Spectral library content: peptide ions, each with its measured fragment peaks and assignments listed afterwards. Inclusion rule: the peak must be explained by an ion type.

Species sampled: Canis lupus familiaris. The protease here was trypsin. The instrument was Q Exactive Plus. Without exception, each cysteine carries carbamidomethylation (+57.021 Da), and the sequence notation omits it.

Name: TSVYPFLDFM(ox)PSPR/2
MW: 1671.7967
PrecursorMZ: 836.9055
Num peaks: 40
120.081 10 immonium F
136.076 26 immonium Y
159.113 2 internal SV-CO
161.092 6 a2+
175.119 6 y1+
185.091 2 internal PS
187.108 3 internal SV
189.087 20 b2+
217.134 24 internal PF-CO
233.129 5 internal YP-CO
245.128 20 internal PF
255.145 5 y2-NH3+
261.123 5 internal YP
270.145 82 b3-H2O+
288.155 29 b3+
358.212 5 internal PFL
408.191 3 internal YPF
433.209 3 b4-H2O+
456.256 22 y4+
473.239 8 internal PFLD
539.294 4 y5-CH4SO+
579.800 4 y10-CH4SO++
603.291 7 y5+
611.799 13 y10++
620.305 2 internal PFLDF
661.330 3 y11-CH4SO++
686.361 23 y6-CH4SO+
693.332 3 y11++
750.359 17 y6+
801.390 14 y7-CH4SO+
865.389 16 y7+
914.474 15 y8-CH4SO+
978.470 17 y8+
1061.545 15 y9-CH4SO+
1125.543 12 y9+
1158.595 100 y10-CH4SO+
1222.594 40 y10+
1321.660 13 y11-CH4SO+
1385.659 5 y11+
1420.719 2 y12-CH4SO+
Match probability: 0.99